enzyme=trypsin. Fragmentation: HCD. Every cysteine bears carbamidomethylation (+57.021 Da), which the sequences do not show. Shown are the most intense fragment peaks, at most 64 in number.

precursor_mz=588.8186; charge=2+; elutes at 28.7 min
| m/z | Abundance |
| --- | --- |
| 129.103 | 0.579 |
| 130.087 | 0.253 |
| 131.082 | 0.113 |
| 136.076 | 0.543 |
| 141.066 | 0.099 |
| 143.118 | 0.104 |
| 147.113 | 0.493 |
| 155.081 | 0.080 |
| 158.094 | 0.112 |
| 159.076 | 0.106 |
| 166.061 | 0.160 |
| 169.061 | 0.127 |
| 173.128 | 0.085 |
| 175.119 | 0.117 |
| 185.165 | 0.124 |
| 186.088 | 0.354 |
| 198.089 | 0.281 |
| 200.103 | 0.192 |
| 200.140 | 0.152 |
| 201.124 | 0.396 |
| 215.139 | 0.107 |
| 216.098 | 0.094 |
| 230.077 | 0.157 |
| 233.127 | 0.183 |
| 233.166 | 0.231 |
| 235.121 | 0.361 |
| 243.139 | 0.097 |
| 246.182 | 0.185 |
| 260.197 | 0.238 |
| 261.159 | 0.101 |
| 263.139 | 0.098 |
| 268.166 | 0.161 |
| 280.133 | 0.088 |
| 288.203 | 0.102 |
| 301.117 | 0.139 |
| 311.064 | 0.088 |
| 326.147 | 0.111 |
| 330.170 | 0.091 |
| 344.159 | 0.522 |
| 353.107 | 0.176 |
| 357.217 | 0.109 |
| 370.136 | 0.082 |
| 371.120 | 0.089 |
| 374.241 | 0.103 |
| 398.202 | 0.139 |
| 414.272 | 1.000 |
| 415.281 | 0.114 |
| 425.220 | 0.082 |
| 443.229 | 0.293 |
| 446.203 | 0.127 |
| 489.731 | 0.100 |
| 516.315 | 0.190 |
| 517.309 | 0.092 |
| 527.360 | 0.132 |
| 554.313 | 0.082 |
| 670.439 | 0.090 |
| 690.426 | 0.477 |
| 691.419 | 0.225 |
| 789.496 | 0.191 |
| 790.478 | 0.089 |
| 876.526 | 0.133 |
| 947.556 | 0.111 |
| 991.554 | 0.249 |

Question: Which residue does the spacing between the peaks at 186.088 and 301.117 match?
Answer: The spacing comes out at 115.029. That corresponds to aspartate (D), residue mass 115.027.

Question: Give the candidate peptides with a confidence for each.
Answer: ANDSVYLPGIK, firm

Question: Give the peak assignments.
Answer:
  129.103 y1-H2O
  130.087 y1-NH3
  136.076 imm. Y
  147.113 y1
  158.094 a2
  169.061 b2-NH3
  186.088 b2
  260.197 y2
  268.166 internal-LPG
  301.117 b3
  370.136 b4-H2O
  371.120 b4-NH3
  414.272 y4
  527.360 y5
  690.426 y6
  789.496 y7
  876.526 y8
  991.554 y9

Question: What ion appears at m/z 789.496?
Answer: You are looking at y7 at m/z 789.496, which corresponds to the last 7 residues (VYLPGIK), charge 1+.